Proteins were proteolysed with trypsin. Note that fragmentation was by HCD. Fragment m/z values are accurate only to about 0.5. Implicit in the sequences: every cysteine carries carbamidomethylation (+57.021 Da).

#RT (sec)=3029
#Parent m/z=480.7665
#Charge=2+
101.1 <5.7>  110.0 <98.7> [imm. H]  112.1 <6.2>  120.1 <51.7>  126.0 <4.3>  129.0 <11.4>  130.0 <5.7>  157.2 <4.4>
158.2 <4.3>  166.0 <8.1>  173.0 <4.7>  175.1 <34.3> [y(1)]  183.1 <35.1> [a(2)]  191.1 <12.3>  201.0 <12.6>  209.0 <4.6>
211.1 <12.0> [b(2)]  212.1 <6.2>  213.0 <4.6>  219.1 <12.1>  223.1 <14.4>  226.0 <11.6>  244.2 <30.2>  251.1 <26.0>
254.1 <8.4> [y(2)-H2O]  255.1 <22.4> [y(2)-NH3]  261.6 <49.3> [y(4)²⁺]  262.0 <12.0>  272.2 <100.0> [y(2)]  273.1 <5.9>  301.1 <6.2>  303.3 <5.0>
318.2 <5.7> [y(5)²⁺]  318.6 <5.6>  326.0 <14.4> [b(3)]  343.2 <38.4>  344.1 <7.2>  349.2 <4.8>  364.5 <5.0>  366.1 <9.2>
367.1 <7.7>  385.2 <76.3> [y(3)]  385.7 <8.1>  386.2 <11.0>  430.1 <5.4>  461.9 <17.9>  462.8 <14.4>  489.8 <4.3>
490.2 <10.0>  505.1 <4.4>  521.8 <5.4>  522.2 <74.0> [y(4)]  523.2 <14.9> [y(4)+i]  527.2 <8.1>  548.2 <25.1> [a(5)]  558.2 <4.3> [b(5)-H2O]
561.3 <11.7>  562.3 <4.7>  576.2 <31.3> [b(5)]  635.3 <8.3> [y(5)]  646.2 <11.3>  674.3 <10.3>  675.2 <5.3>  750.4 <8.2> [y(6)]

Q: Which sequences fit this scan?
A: [Gln->pyro-Glu]-QVDLHLPR
Conf.: 0.99